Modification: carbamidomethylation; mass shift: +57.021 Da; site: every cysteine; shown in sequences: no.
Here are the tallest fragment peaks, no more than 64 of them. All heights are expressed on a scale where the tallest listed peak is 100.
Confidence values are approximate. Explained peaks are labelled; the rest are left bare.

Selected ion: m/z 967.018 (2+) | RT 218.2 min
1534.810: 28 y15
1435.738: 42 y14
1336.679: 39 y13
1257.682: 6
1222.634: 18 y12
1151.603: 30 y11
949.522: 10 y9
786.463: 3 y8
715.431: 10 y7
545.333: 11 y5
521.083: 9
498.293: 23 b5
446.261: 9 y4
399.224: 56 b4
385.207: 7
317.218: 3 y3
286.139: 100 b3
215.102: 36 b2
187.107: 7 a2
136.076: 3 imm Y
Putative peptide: DVAIVVNASDYAGIVEGLK
Confidence in the match: 0.90
Other contenders: DVAIVVNASDYAGVLEGLK [0.10]
Modifications: none
Molecular formula: C86H141N21O29
Monoisotopic mass: 1932.0204 Da
Matched intensity: 95%
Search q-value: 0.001
Source protein: Bifunctional purine biosynthesis protein PurH (purH, Q88DK3)
Protein positions: 146-164
Species: Pseudomonas putida
Order not shown by the fragments: D1-V2, S9-D10, G13-I14, G17-K19

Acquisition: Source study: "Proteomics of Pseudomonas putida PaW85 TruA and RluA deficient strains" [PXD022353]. Derived from Pseudomonas putida KT2440. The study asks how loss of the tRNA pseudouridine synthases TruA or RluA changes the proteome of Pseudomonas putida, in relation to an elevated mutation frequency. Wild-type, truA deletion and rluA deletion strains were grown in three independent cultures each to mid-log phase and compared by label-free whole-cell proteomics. Conditions of this sample: strain: PaW85 (KT2440 isogenic); material: whole cells; genotype: truA deletion; medium: M9 glucose + casamino acids; time: mid-log phase. Proteolytic enzyme: trypsin. Acquisition was done on LTQ Orbitrap XL.